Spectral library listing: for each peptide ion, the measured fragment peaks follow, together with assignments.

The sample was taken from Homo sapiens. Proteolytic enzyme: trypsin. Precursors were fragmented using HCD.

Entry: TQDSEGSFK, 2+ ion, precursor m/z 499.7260
70.030:4
70.066:40
71.061:5
72.082:13
74.061:83 [a1]
84.045:33 [E-H2O immonium]
84.082:100 [K-NH3 immonium]
86.097:25
87.080:5
88.040:5 [D immonium]
97.029:6
101.072:26 [Q immonium]
101.108:8 [K immonium]
102.056:13 [E immonium]
110.072:22
112.051:31
112.088:13
115.087:6
119.082:85
120.081:9 [F immonium]
127.088:3
128.071:9
128.095:4
129.066:5
129.103:56 [y1-H2O]
130.087:18 [y1-NH3]
133.043:5
136.063:8
136.076:4
141.103:4
143.118:4
145.061:4
147.113:41 [y1]
152.057:33
157.097:4
158.093:5
165.070:6
169.062:3
171.113:7
172.072:4
173.057:4
175.119:20
178.049:4
185.092:4
186.087:5
190.083:4
195.077:28
197.131:4
197.165:14
199.072:5
202.119:6 [a2]
212.103:10 [b2-H2O]
213.088:4 [b2-NH3]
213.125:4
215.085:4
215.139:4
217.085:3
227.068:4
230.114:36 [b2]
232.112:20
240.135:20
244.094:4
246.157:15
258.146:30
259.095:7
260.198:4
276.177:4
289.163:8
294.182:17 [y2]
314.099:4
341.225:3
345.142:5 [b3]
369.179:7
371.232:6
372.178:4
381.213:7 [y3]
386.252:3
387.189:6
420.224:4 [y4-H2O]
438.236:22 [y4]
440.198:14 [y8-H2O(2+)]
448.733:4
451.678:4
454.268:5
458.154:4
460.687:27
464.254:4
472.279:16
482.268:15
517.716:4
549.280:3
567.282:7 [y5]
654.312:19 [y6]
697.325:3
722.428:4
738.316:8
739.347:3
751.332:5 [y7-H2O]
769.339:47 [y7]
880.372:11 [y8-NH3]
ID confidence: very strong, 99%

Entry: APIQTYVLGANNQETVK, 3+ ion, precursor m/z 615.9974
129.066:11
129.103:84 [y1-H2O]
130.066:27
130.087:54 [y1-NH3]
136.076:57 [Y immonium]
141.103:13 [a2]
143.118:10
147.113:94 [y1]
159.077:14
159.092:10
169.098:15 [b2]
170.060:14
171.113:13
173.129:11
175.120:40
183.150:18
185.092:12
186.125:15
187.072:12
200.140:11
201.123:35
213.087:26
214.155:14
217.135:19
218.151:40
221.104:38
227.104:20
229.117:16
241.084:12
242.150:12 [internal-LGA]
244.166:35
246.181:12 [y2]
249.099:95
250.082:10
260.198:13
267.110:72
284.125:11
294.182:17
331.236:19
339.204:35 [internal-PIQ]
340.191:13
347.230:17 [y3]
358.161:15
360.157:10
407.267:11
410.241:16 [b4]
412.163:29
422.242:11
430.173:30
444.321:15
458.266:12 [y4-H2O]
471.245:10
476.276:13 [y4]
511.287:15 [b5]
521.226:11
534.765:11
543.770:100
551.302:19
559.358:11
587.312:11
598.310:11
604.330:15 [y5]
606.319:10
606.820:19
607.323:36
608.347:30
626.353:19
633.363:54
634.381:15
654.291:11
656.344:13 [b6-H2O]
674.356:30 [b6]
688.376:27
689.393:13
702.387:10 [internal-PIQTYV]
707.412:10
718.374:23 [y6]
755.410:11 [b7-H2O]
769.314:26
773.421:42 [b7]
787.322:14
801.474:32
803.415:25
815.389:13 [y7-NH3]
832.417:33 [y7]
863.419:15
874.453:33
882.410:14
900.415:16
903.456:10 [y8]
904.461:14
943.448:23 [y9-NH3]
960.478:39 [y9]
964.539:59
966.556:10
989.481:57
990.539:11
992.458:14
1086.537:18
1121.498:11
ID confidence: very strong, 99%

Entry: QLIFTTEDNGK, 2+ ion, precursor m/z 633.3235
101.072:18 [a1]
101.108:5 [K immonium]
102.056:11 [E immonium]
110.072:49
112.087:5
120.081:50 [F immonium]
128.071:5
129.066:14
129.103:53 [y1-H2O]
130.087:25 [y1-NH3]
136.076:15
141.066:6
141.102:5
146.092:12
147.113:38 [y1]
173.129:7
175.120:22
185.092:6
185.165:9
186.124:21 [y2-H2O]
187.108:14 [y2-NH3]
196.145:26
197.129:24
199.181:8
201.123:5
204.135:100 [y2]
209.139:7
211.119:7
212.103:7
213.065:8
214.156:41 [a2]
215.139:6
224.140:38 [b2-H2O]
225.122:5 [b2-NH3]
233.165:5
237.135:10
239.114:27
240.097:10
242.150:24 [b2]
249.123:5
257.124:9
280.112:11
308.107:5
310.213:7
317.219:30
318.180:21 [y3]
337.223:10 [b3-H2O]
338.207:10 [b3-NH3]
349.162:9
355.236:14 [b3]
376.173:10
377.157:34
389.250:6
394.185:14
400.705:9
409.712:12
410.209:5
421.192:6
429.245:5
430.304:6
433.205:13 [y4]
439.257:5
448.233:13
457.261:7
475.239:12
476.227:31
505.306:24
531.351:8
562.249:8 [y5]
588.328:5
589.310:14
615.339:10
615.855:12
624.362:51
624.857:66
660.398:14
663.294:25 [y6]
693.400:6
718.358:11
746.325:5 [y7-H2O]
747.346:9
761.377:7
764.341:35 [y7]
773.479:36
800.402:10
801.396:20
806.481:6
818.417:11
819.403:10
846.431:7
872.551:18
893.397:8 [y8-H2O]
911.413:41 [y8]
913.488:7
914.483:14
931.504:13
932.494:9
949.502:6
1009.613:20
1024.498:22 [y9]
ID confidence: very strong, 99%

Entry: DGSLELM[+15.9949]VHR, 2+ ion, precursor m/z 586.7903
84.045:15 [E-H2O immonium]
84.082:28
86.097:100 [L/I immonium]
87.056:5
88.040:6 [a1]
101.072:9
102.056:15 [E immonium]
110.072:18 [H immonium]
112.088:7 [R-NH3 immonium]
115.088:4
116.071:3
120.081:16
127.051:3
127.087:34
128.072:5
129.066:5
129.103:26
130.066:4
130.087:9
136.063:3
136.076:12
141.067:3
143.118:3
145.061:6 [a2]
147.113:19
152.058:5
155.082:4
157.134:4
158.093:5 [y1-NH3]
166.054:3
171.077:3
173.056:17 [b2]
173.093:3
173.129:13 [internal-SL-CO]
175.120:49 [y1]
181.098:3
183.114:3 [internal-SL-H2O]
185.129:3
185.165:8
187.071:5
187.108:8
187.145:4
197.130:3
198.125:15
199.181:3
200.141:3
201.089:3
201.124:11 [internal-SL]
211.144:4
214.084:4
215.103:4
215.139:8 [internal-LE-CO]
226.119:20
227.103:3
229.119:3
232.093:10 [a3]
240.136:5 [internal-GSL-H2O]
242.078:21 [b3-H2O]
242.150:6
243.134:9 [internal-LE]
244.167:4
258.147:3 [internal-GSL]
260.089:41 [b3]
272.173:4
301.188:5
312.182:17 [y2]
325.188:6
327.169:7
330.167:3 [internal-SLE]
336.189:5 [y5(2+)]
343.175:6
345.180:4
355.163:11 [b4-H2O]
391.704:5 [y6-H2O(2+)]
400.706:4 [y6(2+)]
411.249:14 [y3]
422.726:4
425.254:4 [y7-CH4SO(2+)]
457.254:9 [y7(2+)]
484.206:3 [b5-H2O]
494.287:17 [y4-CH4SO]
497.276:3 [y9-CH4SO(2+)]
500.767:4 [y8(2+)]
502.216:4 [b5]
507.261:3
529.280:3 [y9(2+)]
554.792:8 [prec-CH4SO(2+)]
558.283:14 [y4]
577.794:4 [prec-H2O(2+)]
607.369:26 [y5-CH4SO]
671.368:26 [y5]
718.410:4
736.413:27 [y6-CH4SO]
749.406:3
800.410:26 [y6]
844.435:3
848.474:5
849.494:8 [y7-CH4SO]
913.498:6 [y7]
947.539:7
ID confidence: very strong, 99%

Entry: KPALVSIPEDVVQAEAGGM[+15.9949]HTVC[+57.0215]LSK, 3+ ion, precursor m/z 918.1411
199.182:12
201.088:13 [internal-AE]
201.124:12 [internal-SI]
211.145:12 [internal-IP]
217.083:11
226.156:17 [b2]
228.135:15 [internal-VQ]
234.146:31 [y2]
242.151:21
256.131:13
282.182:26 [internal-PAL]
310.214:13
342.130:35 [internal-PED]
347.230:12 [y3]
376.196:15
381.253:16 [internal-PALV]
410.278:21 [b4]
441.201:21 [internal-PEDV]
500.204:11
504.249:13
507.261:33 [y4]
509.346:34 [b5]
525.797:25 [b10(2+)]
540.267:16 [internal-PEDVV]
553.257:12 [y10(2+)]
575.334:22 [b11(2+)]
588.314:14 [y5-H2O]
588.782:15 [y11(2+)]
596.281:18
606.332:16 [y5]
614.290:17
662.349:12
668.334:12
689.350:22
691.461:18 [b7-H2O]
707.384:20 [y6]
709.464:100 [b7]
742.360:16
743.353:22
744.339:21 [y14-NH3(2+)]
776.390:12
787.418:58
811.383:13
844.447:20 [y7]
850.405:13
852.408:15
869.407:12
872.398:14
887.408:14
891.474:14
896.815:17 [prec-CH4SO(3+)]
897.142:32 [prec-CH4SO(3+) iso1]
905.426:26
910.446:23
912.139:14 [prec-H2O(3+)]
912.465:28 [prec-NH3(3+)]
916.464:18
986.434:23
990.481:30 [y19-CH4SO(2+)]
996.449:14
999.515:17
1000.493:13
1004.505:25
1020.424:15
1022.480:68 [y19(2+)]
1037.432:40
1041.516:27 [y10-CH4SO]
1048.503:15 [y9]
1050.594:45 [b10]
1063.524:17
1101.464:37
1105.518:55 [y10]
1112.557:28 [y11-CH4SO]
1115.542:12
1122.542:13 [y21(2+)]
1128.537:34
1133.550:16
1149.662:54 [b11]
1176.552:45 [y11]
1223.567:27
1224.586:17
1234.594:56
1241.604:29 [y12-CH4SO]
1248.735:41 [b12]
1261.542:12
1264.524:45
1298.687:16
1305.600:37 [y12]
1312.636:30 [y13-CH4SO]
1313.672:17
1333.662:28
1376.619:50 [y13]
1409.620:13
1440.693:17 [y14-CH4SO]
1487.677:14 [y14-NH3]
1504.703:20 [y14]
1510.691:13
1537.658:30
1538.641:20
1548.641:12
ID confidence: very strong, 99%